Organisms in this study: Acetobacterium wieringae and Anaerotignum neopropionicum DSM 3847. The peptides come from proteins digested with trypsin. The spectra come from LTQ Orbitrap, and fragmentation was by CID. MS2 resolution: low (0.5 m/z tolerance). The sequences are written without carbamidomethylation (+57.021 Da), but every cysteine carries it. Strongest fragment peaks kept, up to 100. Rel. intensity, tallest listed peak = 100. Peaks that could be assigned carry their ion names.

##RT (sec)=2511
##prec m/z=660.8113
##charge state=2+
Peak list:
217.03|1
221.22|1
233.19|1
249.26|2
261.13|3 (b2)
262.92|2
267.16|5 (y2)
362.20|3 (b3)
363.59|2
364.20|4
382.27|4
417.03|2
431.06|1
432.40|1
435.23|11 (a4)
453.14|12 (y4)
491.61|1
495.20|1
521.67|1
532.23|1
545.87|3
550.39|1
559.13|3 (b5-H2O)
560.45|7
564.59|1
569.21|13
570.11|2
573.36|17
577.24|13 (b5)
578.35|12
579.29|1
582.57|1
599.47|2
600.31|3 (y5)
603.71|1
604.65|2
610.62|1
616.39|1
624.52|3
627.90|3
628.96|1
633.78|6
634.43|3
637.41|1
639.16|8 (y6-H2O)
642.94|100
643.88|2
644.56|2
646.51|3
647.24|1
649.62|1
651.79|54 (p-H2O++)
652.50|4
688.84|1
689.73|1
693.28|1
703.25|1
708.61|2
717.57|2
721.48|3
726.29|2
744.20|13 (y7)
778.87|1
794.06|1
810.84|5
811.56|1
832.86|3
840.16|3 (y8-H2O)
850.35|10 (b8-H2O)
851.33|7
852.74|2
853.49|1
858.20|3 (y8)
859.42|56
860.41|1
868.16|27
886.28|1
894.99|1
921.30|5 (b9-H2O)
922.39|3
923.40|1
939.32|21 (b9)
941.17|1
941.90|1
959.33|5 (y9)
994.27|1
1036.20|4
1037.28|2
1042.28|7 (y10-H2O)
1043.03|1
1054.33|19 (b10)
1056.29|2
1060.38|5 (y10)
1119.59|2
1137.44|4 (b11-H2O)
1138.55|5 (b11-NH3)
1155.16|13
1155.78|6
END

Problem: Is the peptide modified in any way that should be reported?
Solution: None.

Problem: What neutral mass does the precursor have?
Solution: With 1.00728 as the proton mass, (m/z − 1.00728) × 2 = 1319.608 Da.

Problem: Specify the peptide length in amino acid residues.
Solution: A total of 12 residues.

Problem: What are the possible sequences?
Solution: IFTTNSGFADTF
P(correct): 0.99

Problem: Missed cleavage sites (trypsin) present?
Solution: The peptide contains none.

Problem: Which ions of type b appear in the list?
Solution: b2, b3, b5, b9 and b10.

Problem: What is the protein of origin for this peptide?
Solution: Acyl-CoA dehydrogenase (acdA_1, A0A136WBL6, Anaerotignum neopropionicum), residues 155 to 166.

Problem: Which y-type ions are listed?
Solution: y2, y4, y5, y7, y8, y9 and y10.